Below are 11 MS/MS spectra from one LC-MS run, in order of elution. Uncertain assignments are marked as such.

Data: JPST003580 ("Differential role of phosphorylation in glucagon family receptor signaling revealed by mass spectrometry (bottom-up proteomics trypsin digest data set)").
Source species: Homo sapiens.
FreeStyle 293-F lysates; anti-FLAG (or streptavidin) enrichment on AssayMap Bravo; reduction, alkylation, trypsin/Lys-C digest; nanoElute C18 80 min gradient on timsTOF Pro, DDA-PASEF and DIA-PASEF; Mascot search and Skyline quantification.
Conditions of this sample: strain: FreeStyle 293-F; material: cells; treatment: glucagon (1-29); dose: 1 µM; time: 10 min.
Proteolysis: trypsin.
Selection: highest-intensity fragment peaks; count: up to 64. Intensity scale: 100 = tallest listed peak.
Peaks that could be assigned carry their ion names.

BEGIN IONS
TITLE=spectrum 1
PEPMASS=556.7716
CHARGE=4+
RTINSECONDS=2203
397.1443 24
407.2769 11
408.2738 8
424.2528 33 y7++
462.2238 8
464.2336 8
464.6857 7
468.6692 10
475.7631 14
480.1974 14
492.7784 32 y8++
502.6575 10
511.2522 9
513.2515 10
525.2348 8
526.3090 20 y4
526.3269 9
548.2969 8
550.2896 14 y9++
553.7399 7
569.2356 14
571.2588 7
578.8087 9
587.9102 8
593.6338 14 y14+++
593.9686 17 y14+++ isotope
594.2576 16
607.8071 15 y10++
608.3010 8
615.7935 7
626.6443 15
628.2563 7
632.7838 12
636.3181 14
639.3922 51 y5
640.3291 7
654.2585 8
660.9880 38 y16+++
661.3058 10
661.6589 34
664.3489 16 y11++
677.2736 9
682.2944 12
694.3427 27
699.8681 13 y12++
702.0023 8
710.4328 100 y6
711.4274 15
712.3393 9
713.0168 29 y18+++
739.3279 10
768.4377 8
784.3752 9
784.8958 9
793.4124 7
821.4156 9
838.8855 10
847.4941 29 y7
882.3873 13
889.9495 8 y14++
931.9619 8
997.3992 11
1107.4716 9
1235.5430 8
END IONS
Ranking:
1) SGVSDH(cam)WALDDHHALHLTR	45%
2) (cam)-SGVSDHWALDDHHALHLTR	15%
Positional isomers that this scan does not fully resolve.

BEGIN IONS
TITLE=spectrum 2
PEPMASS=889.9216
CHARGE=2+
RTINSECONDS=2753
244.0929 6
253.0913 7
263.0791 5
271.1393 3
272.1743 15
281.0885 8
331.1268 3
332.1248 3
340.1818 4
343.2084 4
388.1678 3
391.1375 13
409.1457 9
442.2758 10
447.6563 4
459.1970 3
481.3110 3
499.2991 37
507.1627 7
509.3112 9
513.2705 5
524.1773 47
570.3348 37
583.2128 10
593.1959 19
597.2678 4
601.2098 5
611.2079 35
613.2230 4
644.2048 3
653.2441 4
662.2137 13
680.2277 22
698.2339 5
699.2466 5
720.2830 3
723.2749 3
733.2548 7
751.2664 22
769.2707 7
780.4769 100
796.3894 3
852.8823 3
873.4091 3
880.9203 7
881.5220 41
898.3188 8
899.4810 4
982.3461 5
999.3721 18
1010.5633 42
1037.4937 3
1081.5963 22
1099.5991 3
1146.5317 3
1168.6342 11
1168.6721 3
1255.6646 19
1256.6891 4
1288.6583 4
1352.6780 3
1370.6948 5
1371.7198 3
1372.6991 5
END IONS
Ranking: no reliable match

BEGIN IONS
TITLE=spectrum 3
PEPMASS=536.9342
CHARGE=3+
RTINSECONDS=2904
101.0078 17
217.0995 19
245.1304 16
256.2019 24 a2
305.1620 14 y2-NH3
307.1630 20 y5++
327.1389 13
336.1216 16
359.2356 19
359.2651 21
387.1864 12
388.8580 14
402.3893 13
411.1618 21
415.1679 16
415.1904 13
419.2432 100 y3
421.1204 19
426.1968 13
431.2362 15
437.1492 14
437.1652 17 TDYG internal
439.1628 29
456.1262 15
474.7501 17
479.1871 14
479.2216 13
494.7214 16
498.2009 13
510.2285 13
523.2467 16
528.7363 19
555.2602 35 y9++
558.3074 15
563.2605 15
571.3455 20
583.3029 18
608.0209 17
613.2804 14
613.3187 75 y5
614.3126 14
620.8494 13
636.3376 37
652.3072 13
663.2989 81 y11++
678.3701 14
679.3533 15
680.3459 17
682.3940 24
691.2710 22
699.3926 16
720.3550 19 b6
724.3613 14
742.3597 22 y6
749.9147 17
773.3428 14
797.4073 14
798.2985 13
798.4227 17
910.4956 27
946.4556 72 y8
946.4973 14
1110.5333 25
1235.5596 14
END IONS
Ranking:
1) (cam)-ILTDYGFEGHPFR	75%

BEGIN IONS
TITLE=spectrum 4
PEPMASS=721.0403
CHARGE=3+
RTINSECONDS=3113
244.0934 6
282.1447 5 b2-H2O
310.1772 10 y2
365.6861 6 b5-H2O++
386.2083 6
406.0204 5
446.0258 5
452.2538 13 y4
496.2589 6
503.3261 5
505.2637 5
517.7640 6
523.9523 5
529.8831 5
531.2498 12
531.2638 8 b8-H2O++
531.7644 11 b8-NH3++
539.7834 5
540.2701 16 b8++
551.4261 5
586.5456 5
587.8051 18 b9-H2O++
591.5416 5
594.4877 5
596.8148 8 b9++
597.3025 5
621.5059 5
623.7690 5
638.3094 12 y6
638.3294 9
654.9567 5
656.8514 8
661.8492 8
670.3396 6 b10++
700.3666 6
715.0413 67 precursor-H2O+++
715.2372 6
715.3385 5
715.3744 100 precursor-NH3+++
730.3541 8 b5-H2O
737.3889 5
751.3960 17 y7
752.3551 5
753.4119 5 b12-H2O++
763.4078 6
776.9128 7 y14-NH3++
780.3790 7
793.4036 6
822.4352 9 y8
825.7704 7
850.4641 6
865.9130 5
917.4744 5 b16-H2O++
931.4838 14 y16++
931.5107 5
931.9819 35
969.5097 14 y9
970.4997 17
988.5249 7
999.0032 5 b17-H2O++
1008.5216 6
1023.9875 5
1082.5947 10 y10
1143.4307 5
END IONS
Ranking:
1) (cam)-ELYERPPHLFAIADAAYK	30%

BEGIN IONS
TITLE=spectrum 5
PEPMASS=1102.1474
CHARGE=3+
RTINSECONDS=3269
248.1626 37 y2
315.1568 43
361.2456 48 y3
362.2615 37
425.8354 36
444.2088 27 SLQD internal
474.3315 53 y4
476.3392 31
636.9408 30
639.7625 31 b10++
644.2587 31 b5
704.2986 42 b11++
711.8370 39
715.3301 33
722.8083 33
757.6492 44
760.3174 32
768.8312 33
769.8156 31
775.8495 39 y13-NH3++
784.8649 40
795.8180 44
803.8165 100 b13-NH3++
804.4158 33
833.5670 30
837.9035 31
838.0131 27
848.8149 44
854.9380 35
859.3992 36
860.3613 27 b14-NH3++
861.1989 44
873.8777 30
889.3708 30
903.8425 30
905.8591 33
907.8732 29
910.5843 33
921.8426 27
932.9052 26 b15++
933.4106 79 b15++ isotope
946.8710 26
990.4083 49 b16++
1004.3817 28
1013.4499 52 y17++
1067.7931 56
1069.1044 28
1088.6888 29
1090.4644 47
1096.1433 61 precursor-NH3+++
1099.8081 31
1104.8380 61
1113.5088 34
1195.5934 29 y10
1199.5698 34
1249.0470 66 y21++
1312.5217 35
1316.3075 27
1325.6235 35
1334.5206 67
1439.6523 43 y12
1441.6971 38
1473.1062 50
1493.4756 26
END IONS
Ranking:
1) RQDEDYDEQVEESLQDEDDNDVYILTK with an M+1 precursor	60%

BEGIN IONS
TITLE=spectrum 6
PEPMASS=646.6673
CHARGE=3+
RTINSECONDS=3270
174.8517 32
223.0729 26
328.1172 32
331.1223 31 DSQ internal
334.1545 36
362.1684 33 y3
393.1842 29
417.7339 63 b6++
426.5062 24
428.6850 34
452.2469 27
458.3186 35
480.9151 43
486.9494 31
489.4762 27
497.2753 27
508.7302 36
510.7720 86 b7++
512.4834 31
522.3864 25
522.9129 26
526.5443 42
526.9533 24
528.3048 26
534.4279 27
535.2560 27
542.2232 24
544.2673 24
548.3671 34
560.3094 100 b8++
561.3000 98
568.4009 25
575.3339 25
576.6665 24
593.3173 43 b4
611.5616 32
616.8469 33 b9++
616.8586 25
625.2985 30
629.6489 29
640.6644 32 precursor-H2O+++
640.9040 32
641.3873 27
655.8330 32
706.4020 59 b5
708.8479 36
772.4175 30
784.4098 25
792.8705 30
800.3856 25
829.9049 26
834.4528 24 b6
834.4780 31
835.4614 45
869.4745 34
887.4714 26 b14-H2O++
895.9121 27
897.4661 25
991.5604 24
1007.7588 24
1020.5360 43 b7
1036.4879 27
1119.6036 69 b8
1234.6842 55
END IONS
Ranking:
1) RH(cam)EILQWVLQTDSQQ	30%
2) (cam)-RHEILQWVLQTDSQQ	25%
3) RHE(cam)ILQWVLQTDSQQ	5%
Positional isomers that this scan does not fully resolve.

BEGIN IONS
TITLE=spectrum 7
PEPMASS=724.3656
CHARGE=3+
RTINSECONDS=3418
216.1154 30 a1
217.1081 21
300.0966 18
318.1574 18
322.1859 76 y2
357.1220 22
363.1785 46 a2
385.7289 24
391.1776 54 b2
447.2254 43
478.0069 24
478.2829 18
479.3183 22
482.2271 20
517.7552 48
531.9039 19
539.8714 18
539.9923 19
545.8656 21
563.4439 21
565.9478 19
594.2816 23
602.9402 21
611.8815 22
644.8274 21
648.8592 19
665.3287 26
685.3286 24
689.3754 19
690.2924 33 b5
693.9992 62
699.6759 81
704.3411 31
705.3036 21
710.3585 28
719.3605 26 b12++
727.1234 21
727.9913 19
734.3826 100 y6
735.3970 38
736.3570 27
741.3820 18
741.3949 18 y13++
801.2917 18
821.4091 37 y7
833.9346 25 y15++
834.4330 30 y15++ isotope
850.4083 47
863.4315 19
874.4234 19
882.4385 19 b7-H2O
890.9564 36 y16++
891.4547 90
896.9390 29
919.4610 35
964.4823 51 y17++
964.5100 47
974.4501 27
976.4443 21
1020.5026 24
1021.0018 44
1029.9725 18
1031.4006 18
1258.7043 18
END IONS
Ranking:
1) (cam)-WFNGQPIHAELSPVTDFR	40%

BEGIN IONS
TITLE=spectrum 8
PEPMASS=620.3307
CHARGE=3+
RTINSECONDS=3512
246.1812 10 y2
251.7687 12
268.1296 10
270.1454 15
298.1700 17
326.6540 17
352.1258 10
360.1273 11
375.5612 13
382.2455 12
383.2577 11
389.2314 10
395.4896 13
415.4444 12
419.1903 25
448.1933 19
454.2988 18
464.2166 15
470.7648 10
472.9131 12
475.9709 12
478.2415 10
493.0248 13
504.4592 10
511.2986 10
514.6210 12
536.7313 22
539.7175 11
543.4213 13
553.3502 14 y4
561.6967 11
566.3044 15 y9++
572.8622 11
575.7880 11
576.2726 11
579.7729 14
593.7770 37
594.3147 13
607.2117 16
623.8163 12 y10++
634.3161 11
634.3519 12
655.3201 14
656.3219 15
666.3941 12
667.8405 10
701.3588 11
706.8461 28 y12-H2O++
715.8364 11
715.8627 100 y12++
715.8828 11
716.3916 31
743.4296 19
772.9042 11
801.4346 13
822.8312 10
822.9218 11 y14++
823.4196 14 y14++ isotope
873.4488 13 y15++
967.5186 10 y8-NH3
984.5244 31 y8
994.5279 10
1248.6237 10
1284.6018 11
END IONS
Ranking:
1) LTTLPSDFC(cam)GLTH(cam)LVK	70%

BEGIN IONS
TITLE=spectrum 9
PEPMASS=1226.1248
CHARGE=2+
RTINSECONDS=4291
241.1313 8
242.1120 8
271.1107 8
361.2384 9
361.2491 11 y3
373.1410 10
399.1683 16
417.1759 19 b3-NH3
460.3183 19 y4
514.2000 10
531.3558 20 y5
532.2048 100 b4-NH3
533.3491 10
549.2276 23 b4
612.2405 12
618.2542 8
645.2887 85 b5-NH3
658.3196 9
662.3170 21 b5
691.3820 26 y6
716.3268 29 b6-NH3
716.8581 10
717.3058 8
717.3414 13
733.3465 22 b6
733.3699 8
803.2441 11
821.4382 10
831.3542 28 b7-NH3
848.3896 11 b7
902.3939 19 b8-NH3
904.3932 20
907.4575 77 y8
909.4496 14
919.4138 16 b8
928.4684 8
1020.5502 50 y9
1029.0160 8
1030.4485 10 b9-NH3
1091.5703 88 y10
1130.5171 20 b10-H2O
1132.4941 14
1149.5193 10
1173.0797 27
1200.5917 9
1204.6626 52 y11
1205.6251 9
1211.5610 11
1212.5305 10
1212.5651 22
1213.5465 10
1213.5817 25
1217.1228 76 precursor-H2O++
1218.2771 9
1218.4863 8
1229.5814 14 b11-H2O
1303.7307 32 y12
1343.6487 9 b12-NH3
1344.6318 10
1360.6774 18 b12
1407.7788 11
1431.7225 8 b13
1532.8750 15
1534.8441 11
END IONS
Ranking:
1) (cam)-QTFDLADAQTVLALSEC(cam)AVTLK	35%

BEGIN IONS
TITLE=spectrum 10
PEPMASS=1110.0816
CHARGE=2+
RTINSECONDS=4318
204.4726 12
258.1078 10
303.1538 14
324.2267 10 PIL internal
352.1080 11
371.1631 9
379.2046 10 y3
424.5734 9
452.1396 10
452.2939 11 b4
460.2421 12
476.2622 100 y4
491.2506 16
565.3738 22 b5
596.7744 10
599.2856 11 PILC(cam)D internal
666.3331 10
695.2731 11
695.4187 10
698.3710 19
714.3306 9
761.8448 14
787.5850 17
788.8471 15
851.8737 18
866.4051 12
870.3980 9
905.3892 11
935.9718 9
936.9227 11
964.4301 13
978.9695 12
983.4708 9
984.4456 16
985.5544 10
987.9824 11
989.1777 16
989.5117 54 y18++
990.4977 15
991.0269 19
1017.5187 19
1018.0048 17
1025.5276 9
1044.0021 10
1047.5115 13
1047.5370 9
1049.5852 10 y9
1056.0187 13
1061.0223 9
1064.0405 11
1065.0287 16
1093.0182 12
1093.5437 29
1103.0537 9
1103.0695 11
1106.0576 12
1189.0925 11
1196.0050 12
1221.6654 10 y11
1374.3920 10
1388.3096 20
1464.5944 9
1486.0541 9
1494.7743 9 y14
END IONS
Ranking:
1) (cam)-LAPILC(cam)DGTATFVDLVPGFR	40%

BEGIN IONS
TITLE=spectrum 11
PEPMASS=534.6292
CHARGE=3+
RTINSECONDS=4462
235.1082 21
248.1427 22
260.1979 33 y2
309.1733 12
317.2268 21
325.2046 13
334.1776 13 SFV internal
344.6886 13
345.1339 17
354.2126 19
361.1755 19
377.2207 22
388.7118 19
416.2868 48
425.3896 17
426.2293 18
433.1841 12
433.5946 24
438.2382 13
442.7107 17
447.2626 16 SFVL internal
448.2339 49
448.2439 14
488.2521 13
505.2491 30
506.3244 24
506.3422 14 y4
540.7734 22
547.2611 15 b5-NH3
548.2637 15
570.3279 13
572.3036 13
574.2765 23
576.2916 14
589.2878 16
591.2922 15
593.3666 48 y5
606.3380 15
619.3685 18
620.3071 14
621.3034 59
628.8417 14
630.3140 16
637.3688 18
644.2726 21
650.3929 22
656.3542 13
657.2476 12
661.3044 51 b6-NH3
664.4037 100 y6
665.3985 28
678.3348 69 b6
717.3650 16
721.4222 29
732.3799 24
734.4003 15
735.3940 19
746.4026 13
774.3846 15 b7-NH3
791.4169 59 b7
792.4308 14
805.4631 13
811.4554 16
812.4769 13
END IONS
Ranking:
1) (cam)-NAIHANLFASFVLK	20%
2) NAIH(cam)ANLFASFVLK	15%
Positional isomers that this scan does not fully resolve.